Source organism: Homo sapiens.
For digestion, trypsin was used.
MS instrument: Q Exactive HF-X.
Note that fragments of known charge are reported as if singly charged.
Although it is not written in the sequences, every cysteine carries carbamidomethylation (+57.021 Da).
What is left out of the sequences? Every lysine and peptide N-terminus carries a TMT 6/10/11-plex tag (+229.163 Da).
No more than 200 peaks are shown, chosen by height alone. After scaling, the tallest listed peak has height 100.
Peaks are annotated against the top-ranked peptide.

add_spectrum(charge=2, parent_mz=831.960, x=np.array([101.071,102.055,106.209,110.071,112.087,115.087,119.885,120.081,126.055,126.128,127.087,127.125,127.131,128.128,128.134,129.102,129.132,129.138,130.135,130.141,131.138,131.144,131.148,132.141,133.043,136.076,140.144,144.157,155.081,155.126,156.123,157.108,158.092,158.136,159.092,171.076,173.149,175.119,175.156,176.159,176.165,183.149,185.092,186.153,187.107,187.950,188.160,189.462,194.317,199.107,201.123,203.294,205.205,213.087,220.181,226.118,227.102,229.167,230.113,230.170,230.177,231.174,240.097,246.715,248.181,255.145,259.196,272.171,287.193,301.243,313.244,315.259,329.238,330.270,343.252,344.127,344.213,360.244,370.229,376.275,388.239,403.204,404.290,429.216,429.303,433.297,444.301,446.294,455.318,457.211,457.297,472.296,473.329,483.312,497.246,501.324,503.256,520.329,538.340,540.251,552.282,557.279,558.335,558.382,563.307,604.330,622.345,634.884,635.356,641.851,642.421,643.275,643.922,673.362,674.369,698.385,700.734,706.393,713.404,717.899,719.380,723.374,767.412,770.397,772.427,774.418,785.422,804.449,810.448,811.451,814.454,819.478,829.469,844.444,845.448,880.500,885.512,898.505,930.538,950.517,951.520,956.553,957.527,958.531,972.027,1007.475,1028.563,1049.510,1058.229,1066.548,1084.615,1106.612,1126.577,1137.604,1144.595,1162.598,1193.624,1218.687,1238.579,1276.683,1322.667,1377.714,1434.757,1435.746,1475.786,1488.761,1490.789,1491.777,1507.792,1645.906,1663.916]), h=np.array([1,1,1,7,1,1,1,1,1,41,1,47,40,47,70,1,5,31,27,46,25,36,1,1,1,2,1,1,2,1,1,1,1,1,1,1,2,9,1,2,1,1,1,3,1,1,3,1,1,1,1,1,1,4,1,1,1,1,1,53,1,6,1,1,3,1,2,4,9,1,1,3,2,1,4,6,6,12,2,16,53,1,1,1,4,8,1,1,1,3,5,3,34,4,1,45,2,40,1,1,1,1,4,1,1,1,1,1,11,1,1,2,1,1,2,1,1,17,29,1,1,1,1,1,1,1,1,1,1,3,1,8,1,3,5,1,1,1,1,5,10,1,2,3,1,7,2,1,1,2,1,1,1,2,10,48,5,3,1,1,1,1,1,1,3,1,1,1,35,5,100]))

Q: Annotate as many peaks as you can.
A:
ion	m/z
y1	376.28
y2	433.30
y3	520.33
y4	635.36
y5	706.39
y6	819.48
y7	950.52
y9	1162.60
b1	287.19
b2	388.24
b3	501.32
b5	713.40
b6	844.44
b7	957.53
b8	1028.56
y9-H2O	1144.60
b2-H2O	370.23
b3-H2O	483.31
a1	259.20
a2	360.24
a3	473.33
int. PD-CO	185.09
int. PD	213.09
int. PDM	344.13
int. IPDM	457.21
int. PDMIAD	643.28
tag ion	230.17
reporter	126.13
reporter	127.13
reporter	127.13
reporter	128.13
reporter	128.13
reporter	129.13
reporter	129.14
reporter	130.14
reporter	130.14
reporter	131.14
reporter	131.14
reporter	131.15
reporter iso1	132.14
tag ion iso1	231.17

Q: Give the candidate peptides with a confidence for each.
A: GTIPDMIADSGK - confident

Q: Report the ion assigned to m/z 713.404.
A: Identity of m/z 713.404: b5 - the first 5 residues (GTIPD), charge 1+.

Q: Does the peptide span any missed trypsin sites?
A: The peptide contains none.